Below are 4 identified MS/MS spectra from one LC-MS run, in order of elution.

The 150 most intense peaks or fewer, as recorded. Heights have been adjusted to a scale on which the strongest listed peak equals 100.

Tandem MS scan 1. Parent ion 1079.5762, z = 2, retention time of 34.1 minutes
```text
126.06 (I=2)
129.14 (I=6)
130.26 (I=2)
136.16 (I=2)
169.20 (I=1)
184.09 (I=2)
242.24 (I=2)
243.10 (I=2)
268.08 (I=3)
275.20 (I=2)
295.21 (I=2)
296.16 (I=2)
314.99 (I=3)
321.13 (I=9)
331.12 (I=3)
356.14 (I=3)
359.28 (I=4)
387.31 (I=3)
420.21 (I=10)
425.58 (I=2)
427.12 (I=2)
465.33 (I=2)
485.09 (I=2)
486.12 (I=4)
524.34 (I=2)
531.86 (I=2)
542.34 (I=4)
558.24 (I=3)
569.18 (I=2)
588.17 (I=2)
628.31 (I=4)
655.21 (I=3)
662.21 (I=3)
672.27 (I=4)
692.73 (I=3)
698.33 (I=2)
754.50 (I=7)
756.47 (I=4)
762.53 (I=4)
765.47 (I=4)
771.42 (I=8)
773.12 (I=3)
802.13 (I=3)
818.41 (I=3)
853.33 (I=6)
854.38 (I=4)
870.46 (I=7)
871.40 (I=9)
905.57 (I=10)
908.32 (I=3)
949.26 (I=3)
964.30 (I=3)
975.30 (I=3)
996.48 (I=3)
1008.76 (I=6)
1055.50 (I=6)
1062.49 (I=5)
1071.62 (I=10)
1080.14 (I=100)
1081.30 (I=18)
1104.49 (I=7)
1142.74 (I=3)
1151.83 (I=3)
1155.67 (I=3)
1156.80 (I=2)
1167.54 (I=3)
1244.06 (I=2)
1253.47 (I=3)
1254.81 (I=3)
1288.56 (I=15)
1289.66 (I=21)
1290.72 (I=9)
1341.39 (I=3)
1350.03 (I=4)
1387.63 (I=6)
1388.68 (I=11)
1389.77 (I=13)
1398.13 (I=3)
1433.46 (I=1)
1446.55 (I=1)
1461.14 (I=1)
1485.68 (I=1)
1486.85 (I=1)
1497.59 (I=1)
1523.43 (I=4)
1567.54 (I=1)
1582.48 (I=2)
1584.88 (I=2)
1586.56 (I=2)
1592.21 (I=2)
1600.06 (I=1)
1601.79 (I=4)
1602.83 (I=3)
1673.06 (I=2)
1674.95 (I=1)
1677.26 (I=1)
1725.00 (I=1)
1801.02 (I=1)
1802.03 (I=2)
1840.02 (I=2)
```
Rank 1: TKEQANVVGGAVVSGVNQVSSK
Match confidence: 99%
PTMs: none
Calculated mass: 2157.1390 Da
Cleavages seen: 11 of 21
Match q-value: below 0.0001
Fragment assignments:
1288.56,y14
905.57,y9
420.21,y4
321.13,y3
771.42,b7
870.46,b8
853.33,b8-NH3
129.14,y1-H2O
1055.50,b11
1387.63,y15
854.38,b8-NH3 isotope
672.27,b6
359.28,b3
662.21,y6
655.21,b6-NH3
818.41,y8
331.12,a3
558.24,b5
1486.85,y16

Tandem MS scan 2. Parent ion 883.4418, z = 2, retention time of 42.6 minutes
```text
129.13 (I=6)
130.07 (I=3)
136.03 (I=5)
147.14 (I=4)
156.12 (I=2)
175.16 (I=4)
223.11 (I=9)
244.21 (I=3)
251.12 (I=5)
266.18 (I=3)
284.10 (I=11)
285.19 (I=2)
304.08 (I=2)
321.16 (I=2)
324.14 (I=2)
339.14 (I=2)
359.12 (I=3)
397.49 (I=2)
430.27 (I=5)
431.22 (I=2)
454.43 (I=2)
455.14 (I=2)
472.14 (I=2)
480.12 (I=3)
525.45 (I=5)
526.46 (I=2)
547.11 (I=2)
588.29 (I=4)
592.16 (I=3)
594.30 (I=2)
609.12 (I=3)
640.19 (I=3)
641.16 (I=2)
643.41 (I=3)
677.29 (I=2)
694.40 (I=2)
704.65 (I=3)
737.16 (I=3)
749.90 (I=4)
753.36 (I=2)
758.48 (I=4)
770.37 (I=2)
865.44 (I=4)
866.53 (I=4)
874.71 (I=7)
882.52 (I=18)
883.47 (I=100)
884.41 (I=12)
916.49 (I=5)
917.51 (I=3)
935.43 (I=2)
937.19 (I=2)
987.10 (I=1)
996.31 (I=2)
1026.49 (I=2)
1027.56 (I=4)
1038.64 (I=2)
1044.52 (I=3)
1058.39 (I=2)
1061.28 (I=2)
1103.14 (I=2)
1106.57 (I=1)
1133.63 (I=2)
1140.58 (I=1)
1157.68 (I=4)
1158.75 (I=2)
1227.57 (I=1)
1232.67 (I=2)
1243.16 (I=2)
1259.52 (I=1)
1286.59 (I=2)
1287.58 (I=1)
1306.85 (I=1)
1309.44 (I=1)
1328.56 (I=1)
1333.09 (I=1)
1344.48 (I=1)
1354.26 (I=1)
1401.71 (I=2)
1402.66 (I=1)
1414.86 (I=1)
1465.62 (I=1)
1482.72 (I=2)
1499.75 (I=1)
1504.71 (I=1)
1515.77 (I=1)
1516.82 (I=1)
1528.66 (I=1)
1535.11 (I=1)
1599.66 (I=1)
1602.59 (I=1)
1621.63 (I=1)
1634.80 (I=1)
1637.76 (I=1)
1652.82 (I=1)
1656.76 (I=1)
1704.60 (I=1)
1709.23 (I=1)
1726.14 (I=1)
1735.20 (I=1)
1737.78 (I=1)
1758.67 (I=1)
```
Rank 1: SYNDELQYLDKIHK
Match confidence: 99%
PTMs: none
Calculated mass: 1764.8683 Da
Cleavages seen: 10 of 13
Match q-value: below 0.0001
Fragment assignments:
284.10,y2
223.11,a2
874.71,precursor-H2O^2
129.13,y1-H2O
251.12,b2
136.03,immonium Y
525.45,y4
916.49,y7
1027.56,y8-NH3
758.48,y12^2
1157.68,y9
147.14,y1
480.12,b4
266.18,y2-H2O
1044.52,y8
592.16,b5-NH3
917.51,y7 isotope
609.12,b5
1158.75,y9 isotope
753.36,y6
1401.71,y11
1286.59,y10
1482.72,b12
694.40,a6
996.31,b8-NH3
1515.77,y12
1516.82,y12 isotope
1465.62,b12-NH3
1402.66,y11 isotope
1287.58,y10 isotope

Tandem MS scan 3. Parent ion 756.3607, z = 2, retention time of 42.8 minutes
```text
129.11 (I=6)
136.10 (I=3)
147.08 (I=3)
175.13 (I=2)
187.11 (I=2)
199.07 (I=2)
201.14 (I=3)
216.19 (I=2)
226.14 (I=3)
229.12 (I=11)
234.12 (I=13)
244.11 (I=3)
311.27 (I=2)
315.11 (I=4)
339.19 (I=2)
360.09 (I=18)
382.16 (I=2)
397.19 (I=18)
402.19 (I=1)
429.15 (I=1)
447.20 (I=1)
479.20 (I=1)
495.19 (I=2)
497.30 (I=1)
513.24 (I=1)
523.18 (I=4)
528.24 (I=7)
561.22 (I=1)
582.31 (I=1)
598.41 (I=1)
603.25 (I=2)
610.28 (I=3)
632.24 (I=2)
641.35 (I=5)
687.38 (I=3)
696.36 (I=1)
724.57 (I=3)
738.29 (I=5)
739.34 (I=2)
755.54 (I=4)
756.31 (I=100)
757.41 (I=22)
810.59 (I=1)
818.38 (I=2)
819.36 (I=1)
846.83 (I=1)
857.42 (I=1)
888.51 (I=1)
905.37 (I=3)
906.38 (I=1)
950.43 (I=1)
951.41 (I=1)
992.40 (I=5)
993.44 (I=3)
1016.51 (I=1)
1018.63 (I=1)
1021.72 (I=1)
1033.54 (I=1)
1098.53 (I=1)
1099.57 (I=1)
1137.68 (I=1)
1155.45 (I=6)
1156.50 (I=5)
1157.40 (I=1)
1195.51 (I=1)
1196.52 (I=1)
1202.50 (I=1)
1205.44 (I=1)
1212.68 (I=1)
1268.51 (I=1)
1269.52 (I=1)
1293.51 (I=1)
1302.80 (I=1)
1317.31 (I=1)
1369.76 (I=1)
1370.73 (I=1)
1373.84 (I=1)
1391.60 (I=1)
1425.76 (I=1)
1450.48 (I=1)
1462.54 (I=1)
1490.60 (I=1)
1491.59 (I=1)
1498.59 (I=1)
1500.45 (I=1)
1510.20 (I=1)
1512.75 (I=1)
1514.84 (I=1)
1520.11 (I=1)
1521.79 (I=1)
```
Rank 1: AATIYSSWAEEQR
Match confidence: 90%
PTMs: none
Calculated mass: 1510.7052 Da
Cleavages seen: 8 of 12
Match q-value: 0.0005
Fragment assignments:
1155.45,y9
992.40,y8
1156.50,y9 isotope
136.10,immonium Y
226.14,b3-H2O
993.44,y8 isotope
905.37,y7
244.11,b3
339.19,b4-H2O
216.19,a3
818.38,y6
632.24,y5
175.13,y1
906.38,y7 isotope
561.22,y4
1268.51,y10
819.36,y6 isotope

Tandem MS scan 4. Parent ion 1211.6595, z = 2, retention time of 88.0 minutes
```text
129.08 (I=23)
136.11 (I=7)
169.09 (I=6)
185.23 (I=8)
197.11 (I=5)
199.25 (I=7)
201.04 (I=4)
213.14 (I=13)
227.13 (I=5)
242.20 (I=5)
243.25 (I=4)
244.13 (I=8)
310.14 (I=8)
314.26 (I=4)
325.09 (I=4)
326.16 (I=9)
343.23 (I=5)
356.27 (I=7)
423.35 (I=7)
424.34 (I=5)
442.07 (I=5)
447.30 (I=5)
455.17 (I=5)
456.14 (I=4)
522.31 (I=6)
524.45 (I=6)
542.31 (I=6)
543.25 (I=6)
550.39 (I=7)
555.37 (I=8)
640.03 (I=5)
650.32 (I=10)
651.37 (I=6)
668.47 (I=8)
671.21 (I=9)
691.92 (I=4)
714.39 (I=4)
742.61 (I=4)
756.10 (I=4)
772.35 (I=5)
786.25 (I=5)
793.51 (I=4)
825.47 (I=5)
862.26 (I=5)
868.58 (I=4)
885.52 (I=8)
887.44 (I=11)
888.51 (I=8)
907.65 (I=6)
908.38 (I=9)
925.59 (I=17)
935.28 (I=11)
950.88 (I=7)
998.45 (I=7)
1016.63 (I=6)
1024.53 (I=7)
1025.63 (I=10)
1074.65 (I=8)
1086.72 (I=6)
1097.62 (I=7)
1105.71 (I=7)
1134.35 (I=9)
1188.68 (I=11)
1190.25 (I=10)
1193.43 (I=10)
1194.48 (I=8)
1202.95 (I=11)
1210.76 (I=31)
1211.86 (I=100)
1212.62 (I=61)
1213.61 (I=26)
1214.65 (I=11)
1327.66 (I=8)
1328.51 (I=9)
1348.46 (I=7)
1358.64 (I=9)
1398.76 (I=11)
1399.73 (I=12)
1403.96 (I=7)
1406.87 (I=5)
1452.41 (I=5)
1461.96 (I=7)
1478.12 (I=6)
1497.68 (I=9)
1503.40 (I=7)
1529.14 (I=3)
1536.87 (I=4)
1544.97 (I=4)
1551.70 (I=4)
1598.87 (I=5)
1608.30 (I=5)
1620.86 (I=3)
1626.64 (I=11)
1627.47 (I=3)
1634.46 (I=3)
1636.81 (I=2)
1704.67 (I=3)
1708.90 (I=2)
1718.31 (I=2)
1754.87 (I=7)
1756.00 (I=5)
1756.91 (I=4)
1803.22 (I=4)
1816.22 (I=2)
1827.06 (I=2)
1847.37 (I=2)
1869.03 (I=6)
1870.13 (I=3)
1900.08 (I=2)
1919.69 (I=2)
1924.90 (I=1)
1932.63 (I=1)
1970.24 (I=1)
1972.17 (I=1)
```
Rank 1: VILQTLKEVADPVETDFTLYK
Match confidence: 99%
PTMs: none
Calculated mass: 2421.3043 Da
Cleavages seen: 15 of 20
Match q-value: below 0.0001
Fragment assignments:
129.08,y1-H2O
925.59,b8
213.14,b2
1399.73,y12 isotope
1398.76,y12
1626.64,y14
887.44,y7
1202.95,precursor-H2O^2
650.32,b6-H2O
671.21,y5
1497.68,y13
326.16,b3
555.37,b5
310.14,y2
668.47,b6
1327.66,y11
888.51,y7 isotope
185.23,a2
1024.53,b9
1105.71,y19^2
136.11,immonium Y
423.35,y3
1754.87,y15
998.45,y8-H2O
524.45,y4
907.65,b8-H2O
1016.63,y8
1406.87,b13
1756.00,y15 isotope
786.25,y6
1627.47,y14 isotope
1636.81,b15
1972.17,a18

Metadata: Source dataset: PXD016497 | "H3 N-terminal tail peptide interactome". The specimen is from Xenopus laevis. The study asks why the histone variant H3.3, and in particular its serine 31, is required for Xenopus gastrulation. Biotinylated H3.3 N-terminal tail peptides (wild type, S31A, phospho-mimic S31D) were used as baits in pull-downs from interphase or mitotic Xenopus egg extracts to identify proteins attracted or repelled by the S31 change. The sample: material: egg extract; extract: biotinylated H3.3 N-terminal tail peptide pull-down, streptavidin beads. Protease: trypsin. MS/MS on Orbitrap Fusion, fragmentation by HCD. Fragment tolerance: 0.5 m/z.